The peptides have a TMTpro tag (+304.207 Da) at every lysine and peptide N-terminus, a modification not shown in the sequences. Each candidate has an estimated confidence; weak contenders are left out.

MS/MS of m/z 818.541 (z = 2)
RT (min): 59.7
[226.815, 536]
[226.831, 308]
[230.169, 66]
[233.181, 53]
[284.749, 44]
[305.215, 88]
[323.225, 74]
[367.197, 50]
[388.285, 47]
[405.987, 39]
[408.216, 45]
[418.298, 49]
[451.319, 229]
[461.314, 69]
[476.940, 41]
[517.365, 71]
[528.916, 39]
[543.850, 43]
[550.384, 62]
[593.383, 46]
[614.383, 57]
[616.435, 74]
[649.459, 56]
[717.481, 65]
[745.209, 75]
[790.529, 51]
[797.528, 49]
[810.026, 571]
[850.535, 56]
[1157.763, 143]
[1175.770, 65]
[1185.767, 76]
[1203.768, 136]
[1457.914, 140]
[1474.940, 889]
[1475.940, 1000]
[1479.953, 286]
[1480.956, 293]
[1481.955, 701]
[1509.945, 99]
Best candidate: RILVNSVVK, probability 98%
Mods: only the fixed ones | Formula: C62[13C]14H136N16[15N]4O18 | Matched intensity: 22% | Cleavages seen: 5 of 8 | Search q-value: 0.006 | Protein: Long-chain-fatty-acid--CoA ligase (fadD, Q6MM42) | Location: 161-169 | Measured neutral mass: 1635.067 Da | Order not fixed by the main ion series: I2-V4, N5-S6
Fragment assignments:
[226.815, 536] = unassigned
[226.831, 308] = unassigned
[230.169, 66] = unassigned
[233.181, 53] = unassigned
[284.749, 44] = unassigned
[305.215, 88] = intact tag
[323.225, 74] = unassigned
[367.197, 50] = unassigned
[388.285, 47] = unassigned
[405.987, 39] = unassigned
[408.216, 45] = unassigned
[418.298, 49] = unassigned
[451.319, 229] = y1
[461.314, 69] = b1
[476.940, 41] = unassigned
[517.365, 71] = unassigned
[528.916, 39] = unassigned
[543.850, 43] = b7++
[550.384, 62] = y2
[593.383, 46] = b8++
[614.383, 57] = unassigned
[616.435, 74] = unassigned
[649.459, 56] = y3
[717.481, 65] = unassigned
[745.209, 75] = unassigned
[790.529, 51] = unassigned
[797.528, 49] = unassigned
[810.026, 571] = p-NH3++
[850.535, 56] = y5
[1157.763, 143] = y8-H2O
[1175.770, 65] = y8
[1185.767, 76] = b8
[1203.768, 136] = unassigned
[1457.914, 140] = unassigned
[1474.940, 889] = unassigned
[1475.940, 1000] = unassigned
[1479.953, 286] = unassigned
[1480.956, 293] = unassigned
[1481.955, 701] = unassigned
[1509.945, 99] = unassigned

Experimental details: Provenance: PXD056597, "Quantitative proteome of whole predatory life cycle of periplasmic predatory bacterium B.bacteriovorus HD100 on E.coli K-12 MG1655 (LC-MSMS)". Derived from Bdellovibrio bacteriovorus HD100. Sample details: strain: HD100 and K-12 MG1655; material: cell pellet; genotype: wild type; medium: Ca/HEPES buffer. The digest was prepared with trypsin. Acquisition was done on Orbitrap Fusion Lumos.